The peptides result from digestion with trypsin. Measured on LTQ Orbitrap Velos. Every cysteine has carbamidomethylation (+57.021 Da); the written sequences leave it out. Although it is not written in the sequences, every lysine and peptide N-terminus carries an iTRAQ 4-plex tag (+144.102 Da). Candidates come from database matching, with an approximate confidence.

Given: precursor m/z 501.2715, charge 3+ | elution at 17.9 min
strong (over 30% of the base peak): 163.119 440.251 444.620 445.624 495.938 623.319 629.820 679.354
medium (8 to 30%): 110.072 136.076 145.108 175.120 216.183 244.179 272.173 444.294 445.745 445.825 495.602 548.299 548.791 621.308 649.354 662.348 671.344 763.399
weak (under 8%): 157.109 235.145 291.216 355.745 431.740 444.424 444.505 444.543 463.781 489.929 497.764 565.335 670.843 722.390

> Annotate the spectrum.
| m/z | ion |
|---|---|
| 440.25 | y7^2+ |
| 623.32 | b4 |
| 629.82 | y10^2+ |
| 145.11 | whole tag |
| 175.12 | y1 |
| 110.07 | H immonium |
| 495.60 | prec-NH3^3+ |
| 136.08 | Y immonium |
| 272.17 | y2 |
| 244.18 | b1 |
| 216.18 | a1 |
| 621.31 | y10-NH3^2+ |
| 649.35 | y5-NH3 |
| 763.40 | y6-NH3 |
| 431.74 | y7-NH3^2+ |
| 722.39 | b5 |
| 157.11 | y1-H2O |
| 565.34 | y4 |
| 497.76 | y8^2+ |

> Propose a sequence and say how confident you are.
  VYTDVNTHRPR (0.99)

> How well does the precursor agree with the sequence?
A theoretical m/z of 501.2712 puts the error at +0.5 ppm.

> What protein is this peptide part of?
Casein kinase II subunit alpha (CSNK2A1, P68400), residues 11 to 21 (not unique: other genes encoding it, 1).